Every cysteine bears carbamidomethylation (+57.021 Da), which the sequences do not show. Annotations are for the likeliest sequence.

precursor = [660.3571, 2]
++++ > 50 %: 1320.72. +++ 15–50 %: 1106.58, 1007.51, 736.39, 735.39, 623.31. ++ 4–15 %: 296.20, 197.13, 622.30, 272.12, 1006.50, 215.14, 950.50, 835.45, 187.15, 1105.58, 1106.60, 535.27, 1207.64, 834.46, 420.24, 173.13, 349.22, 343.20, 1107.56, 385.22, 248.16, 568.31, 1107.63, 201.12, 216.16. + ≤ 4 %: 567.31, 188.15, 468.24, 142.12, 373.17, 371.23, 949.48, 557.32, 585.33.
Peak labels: y2 = 248.16, y4 = 420.24, y5 = 535.27, y6 = 622.30, y7 = 735.39, y8 = 834.46, y9 = 949.48, y10 = 1006.50, y11 = 1105.58, b2 = 215.14, b4 = 371.23, b6 = 585.33, b2-H2O = 197.13, b3-H2O = 296.20, b5-H2O = 468.24, b6-H2O = 567.31, a2 = 187.15, internal VGD = 272.12, internal TVGD = 373.17
Candidate: ITVGDVLSDATTK (99%)
Calculated monoisotopic mass: 1318.6980 Da; Bonds covered: 9 of 12

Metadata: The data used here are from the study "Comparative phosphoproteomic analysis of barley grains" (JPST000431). Sample details: organism: Hordeum vulgare; material: seed embryo; extract: phosphopeptide enrichment (HAMMOC). Proteolysis: trypsin. The mass spectrometer used for acquisition was TripleTOF 5600.